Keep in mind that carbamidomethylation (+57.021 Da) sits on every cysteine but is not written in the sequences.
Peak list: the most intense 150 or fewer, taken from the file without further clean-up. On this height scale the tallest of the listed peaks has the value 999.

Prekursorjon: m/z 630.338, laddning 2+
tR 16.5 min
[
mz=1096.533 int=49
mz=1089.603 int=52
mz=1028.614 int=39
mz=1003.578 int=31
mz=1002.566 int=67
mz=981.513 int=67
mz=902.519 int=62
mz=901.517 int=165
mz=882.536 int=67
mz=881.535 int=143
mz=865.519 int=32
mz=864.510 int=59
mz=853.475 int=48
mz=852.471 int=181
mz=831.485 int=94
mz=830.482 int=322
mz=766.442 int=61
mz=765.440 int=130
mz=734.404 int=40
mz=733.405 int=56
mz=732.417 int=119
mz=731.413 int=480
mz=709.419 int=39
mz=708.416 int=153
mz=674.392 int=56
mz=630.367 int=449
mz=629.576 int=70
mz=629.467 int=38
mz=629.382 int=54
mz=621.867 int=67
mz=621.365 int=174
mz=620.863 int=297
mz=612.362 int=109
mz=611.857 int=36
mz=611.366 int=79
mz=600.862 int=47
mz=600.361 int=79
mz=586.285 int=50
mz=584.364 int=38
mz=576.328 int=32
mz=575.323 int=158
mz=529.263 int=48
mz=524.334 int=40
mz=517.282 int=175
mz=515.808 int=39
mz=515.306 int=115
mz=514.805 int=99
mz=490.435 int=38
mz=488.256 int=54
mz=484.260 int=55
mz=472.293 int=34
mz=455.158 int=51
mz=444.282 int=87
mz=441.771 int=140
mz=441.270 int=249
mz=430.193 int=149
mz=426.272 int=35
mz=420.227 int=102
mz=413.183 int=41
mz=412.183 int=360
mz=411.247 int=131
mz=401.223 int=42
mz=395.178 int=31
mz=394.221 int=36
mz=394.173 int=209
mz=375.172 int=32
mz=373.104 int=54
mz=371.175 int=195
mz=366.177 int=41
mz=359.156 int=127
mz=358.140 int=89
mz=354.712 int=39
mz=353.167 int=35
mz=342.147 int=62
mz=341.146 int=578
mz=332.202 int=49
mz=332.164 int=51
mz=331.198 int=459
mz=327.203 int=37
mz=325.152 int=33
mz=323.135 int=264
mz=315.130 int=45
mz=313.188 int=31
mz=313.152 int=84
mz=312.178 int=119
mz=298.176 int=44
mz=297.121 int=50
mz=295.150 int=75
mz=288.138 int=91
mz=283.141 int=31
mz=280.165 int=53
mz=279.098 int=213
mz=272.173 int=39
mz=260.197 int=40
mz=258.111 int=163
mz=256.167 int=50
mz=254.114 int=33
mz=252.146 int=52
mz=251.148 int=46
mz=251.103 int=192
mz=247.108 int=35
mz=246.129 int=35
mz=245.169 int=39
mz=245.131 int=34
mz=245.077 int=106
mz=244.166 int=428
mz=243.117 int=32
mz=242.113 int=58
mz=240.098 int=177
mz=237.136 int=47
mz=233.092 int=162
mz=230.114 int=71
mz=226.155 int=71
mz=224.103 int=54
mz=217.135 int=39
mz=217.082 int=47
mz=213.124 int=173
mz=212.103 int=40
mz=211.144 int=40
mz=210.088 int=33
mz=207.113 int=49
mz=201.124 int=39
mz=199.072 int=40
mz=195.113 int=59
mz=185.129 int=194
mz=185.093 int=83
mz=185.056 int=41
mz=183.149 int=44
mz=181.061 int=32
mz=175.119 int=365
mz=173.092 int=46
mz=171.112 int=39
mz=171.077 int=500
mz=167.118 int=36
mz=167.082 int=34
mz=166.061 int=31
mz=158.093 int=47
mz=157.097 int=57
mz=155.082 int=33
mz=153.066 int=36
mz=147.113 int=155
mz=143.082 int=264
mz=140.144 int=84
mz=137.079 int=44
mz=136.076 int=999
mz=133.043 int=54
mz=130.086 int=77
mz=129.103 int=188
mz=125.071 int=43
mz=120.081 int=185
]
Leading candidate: (+26)-SGSTAVGVMISPK
Assignment confidence: 85%
Lower-ranked matches: anything else, probability 15%
Calculated mass: 1258.6591 Da | Share of listed intensity explained: 39% | Cleavages seen: 11 of 12 | Protein's organism: Homo sapiens | Measured neutral mass: 1258.661 Da | Order taken from the database: S1-G2
Annotation: y1-H2O+ at 129.103, y1-NH3+ at 130.086, a2+ at 143.082, y1+ at 147.113, b2-H2O+ at 153.066, b2+ at 171.077, y2-H2O+ at 226.155, a3+ at 230.114, b3-H2O+ at 240.098, y2+ at 244.166, y2+ M+1 at 245.169, int. VGV at 256.167, b3+ at 258.111, int. ISP-H2O at 280.165, int. GVM at 288.138, int. ISP at 298.176, y3-H2O+ at 313.188, int. AVGV at 327.203, y3+ at 331.198, int. MIS at 332.164, y3+ M+1 at 332.202, b4-H2O+ at 341.146, b4-H2O+ M+1 at 342.147, b4+ at 359.156, int. GVMI at 401.223, b5-H2O+ at 412.183, b5-H2O+ M+1 at 413.183, y4-H2O+ at 426.272, b5+ at 430.193, y4+ at 444.282, b6+ at 529.263, y5+ at 575.323, y5+ M+1 at 576.328, b7+ at 586.285, y6+ at 674.392, y7+ at 731.413, y7+ M+1 at 732.417, y8+ at 830.482, y8+ M+1 at 831.485, y9+ at 901.517, y9+ M+1 at 902.519, y10+ at 1002.566, y11+ at 1089.603

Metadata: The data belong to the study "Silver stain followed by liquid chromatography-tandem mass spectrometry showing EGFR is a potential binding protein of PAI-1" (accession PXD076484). Source organism: Homo sapiens. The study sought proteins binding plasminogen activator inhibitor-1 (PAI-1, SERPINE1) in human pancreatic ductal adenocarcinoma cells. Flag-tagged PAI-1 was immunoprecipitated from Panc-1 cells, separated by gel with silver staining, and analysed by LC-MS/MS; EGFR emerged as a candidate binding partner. The sample: strain: Panc-1; material: pancreatic ductal adenocarcinoma cells; treatment: pull-down with bait Flag-PAI-1; extract: anti-Flag immunoprecipitate. Proteins were subjected to digestion with trypsin. Setup: Q Exactive Plus, HCD.